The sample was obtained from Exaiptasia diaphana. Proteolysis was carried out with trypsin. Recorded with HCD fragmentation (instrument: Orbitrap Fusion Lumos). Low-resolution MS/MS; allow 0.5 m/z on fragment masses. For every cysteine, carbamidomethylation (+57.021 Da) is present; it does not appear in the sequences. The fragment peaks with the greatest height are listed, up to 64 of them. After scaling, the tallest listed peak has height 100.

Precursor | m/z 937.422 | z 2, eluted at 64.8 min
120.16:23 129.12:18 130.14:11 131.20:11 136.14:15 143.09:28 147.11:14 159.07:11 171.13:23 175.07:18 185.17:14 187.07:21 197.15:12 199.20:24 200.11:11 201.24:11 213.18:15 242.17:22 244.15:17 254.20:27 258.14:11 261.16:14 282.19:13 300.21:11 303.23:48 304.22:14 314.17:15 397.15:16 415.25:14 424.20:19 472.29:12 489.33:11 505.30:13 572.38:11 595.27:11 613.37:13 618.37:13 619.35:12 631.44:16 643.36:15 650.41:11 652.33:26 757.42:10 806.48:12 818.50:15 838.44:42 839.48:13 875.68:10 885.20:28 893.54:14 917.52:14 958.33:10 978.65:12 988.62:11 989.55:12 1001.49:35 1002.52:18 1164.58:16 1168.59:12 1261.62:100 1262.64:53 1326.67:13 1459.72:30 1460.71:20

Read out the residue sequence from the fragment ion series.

The uncharged mass of the precursor at m/z 937.422 (2+) is 1872.829 Da.

The y series goes from the C-terminus, and its starting value is water plus a proton (19.018):
y1 175.07: +156.05 = R
y2 303.23: +128.16 = K/Q
y4 505.30: +202.07 = possibly A + M, or D + S, or T + T (order not shown)
y5 652.33: +147.03 = F
y6 838.44: +186.11 = W
y7 1001.49: +163.05 = Y
y8 1164.58: +163.09 = Y
y9 1261.62: +97.04 = P
y11 1459.72: +198.10 = possibly P + T, or V + V (order not shown)
Subtracting the last y ion from MH+: 414.12 = an unassigned stretch

b-ion ladder, read starting at the N-terminus, from a single proton (1.007):
b? 187.07: +186.06 = possibly W, or A + D, or E + G, or S + V (order not shown)
b? 300.21: +113.14 = L/I
b? 415.25: +115.04 = D
b? 613.37: +198.12 = possibly P + T, or V + V (order not shown)

The steps fix [186.06]LD[198.12]PYYWF[202.07](K/Q)R, where a mass stands for residues that they leave open. L is written for L/I.

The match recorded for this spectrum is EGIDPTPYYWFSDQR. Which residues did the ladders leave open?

- EG: calculated 186.064, observed 186.06
- PT: calculated 198.100, observed 198.12
- SD: calculated 202.059, observed 202.07
Total: 1872.832 Da calculated, 1872.829 Da from the precursor.

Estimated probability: 99%
Labelled peaks: 175.07 = y1 | 303.23 = y2 | 505.30 = y4 | 652.33 = y5 | 838.44 = y6 | 1001.49 = y7 | 1164.58 = y8 | 1261.62 = y9 | 631.44 = y9(2+) | 1459.72 = y11 | 187.07 = b2 | 300.21 = b3 | 415.25 = b4 | 613.37 = b6 | 282.19 = b3-H2O | 397.15 = b4-H2O | 595.27 = b6-H2O | 120.16 = imm F | 136.14 = imm Y | 839.48 = y6+i | 1002.52 = y7+i | 1262.64 = y9+i | 1460.71 = y11+i